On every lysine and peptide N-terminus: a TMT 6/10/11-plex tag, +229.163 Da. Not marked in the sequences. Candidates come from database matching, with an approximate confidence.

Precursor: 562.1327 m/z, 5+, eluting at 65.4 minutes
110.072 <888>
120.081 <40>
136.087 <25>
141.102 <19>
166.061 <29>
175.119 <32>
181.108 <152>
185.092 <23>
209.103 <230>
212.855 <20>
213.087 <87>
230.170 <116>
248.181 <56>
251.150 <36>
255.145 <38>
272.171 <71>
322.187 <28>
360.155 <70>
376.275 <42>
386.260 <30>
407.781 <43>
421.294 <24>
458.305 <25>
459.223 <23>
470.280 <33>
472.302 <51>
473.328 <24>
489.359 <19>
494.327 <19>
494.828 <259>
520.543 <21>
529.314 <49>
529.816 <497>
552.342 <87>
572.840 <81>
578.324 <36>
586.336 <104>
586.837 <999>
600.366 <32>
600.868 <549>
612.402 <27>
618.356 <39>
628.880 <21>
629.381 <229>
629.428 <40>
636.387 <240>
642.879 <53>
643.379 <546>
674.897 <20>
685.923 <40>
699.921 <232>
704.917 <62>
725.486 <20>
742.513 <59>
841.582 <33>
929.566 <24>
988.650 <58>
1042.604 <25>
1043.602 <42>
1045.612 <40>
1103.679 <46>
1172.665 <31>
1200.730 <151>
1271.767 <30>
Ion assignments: immonium H = 110.07 | immonium F = 120.08 | y1 = 175.12 | internal HA-CO = 181.11 | internal PD-CO = 185.09 | internal HA = 209.10 | internal PD = 213.09 | intact tag = 230.17 | internal LH = 251.15 | y2-NH3 = 255.15 | y2 = 272.17 | internal LHA = 322.19 | internal PDF = 360.16 | b3^2 = 407.78 | y5^2 = 421.29 | internal PDFV = 459.22 | y10^3 = 470.28 | b4^2 = 472.30 | y6^2 = 494.83 | b5^2 = 529.82 | y7^2 = 552.34 | b6-NH3^2 = 578.32 | b6^2 = 586.84 | y8^2 = 600.87 | y3-NH3 = 612.40 | y3 = 629.43 | y9^2 = 636.39 | b7^2 = 643.38 | b8^2 = 699.92 | y10^2 = 704.92 | y4-NH3 = 725.49 | y4 = 742.51 | y5 = 841.58 | internal PDFVIK = 929.57 | y6 = 988.65 | y7 = 1103.68 | b6 = 1172.67 | y8 = 1200.73 | y9 = 1271.77
Peptide candidates:
1. KLNEDNLLHAPDFVIKPR	99%
PTMs: only the fixed ones
Molecular formula: C120[13C]12H215N30[15N]3O33
Calculated monoisotopic mass: 2805.6474 Da
Protein: Myomesin-1 (MYOM1, A0A9L0SLX0)
Position in protein: 276-293
Protein's organism: Equus caballus
Neutral mass: 2805.627 Da

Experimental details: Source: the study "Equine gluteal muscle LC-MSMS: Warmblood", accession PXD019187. Taxonomy: Equus caballus. The sample: strain: Warmblood; material: gluteus medius muscle; mixed groups: myofibrillar myopathy and control horses in one TMT10 set; extract: RIPA buffer protein extract, tryptic peptides. Digestion protease: trypsin. The spectra were recorded on Q Exactive HF.